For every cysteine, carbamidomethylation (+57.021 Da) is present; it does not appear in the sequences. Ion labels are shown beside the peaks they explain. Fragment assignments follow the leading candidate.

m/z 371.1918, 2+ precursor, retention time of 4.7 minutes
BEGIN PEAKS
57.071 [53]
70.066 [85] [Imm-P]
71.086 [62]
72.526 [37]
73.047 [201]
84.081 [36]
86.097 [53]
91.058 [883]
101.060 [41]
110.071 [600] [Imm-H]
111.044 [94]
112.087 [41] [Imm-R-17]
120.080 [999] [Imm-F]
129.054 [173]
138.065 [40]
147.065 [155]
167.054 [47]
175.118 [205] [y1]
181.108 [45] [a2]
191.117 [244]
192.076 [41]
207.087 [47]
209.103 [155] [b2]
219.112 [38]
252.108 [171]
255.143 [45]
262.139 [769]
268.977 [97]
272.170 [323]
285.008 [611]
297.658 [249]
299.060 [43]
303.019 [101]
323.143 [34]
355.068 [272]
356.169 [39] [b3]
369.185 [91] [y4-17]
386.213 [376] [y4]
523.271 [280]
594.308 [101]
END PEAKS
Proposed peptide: AHFGPGR, probability 65%
Measured neutral mass: 740.369 Da

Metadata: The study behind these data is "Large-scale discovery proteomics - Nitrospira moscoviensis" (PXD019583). The biological source of the sample is Nitrospira moscoviensis. The sample: run type: fraction series; strain: M-1; genome: NZ_CP011801.1; material: cells; medium: NOB mineral salts medium with nitrite; setting: membrane bioreactor, steady state; extract: soluble protein fraction, high pH reversed-phase fractionated; fraction: high pH fraction 8. Proteolytic enzyme: trypsin. Mass spectrometer: Q Exactive.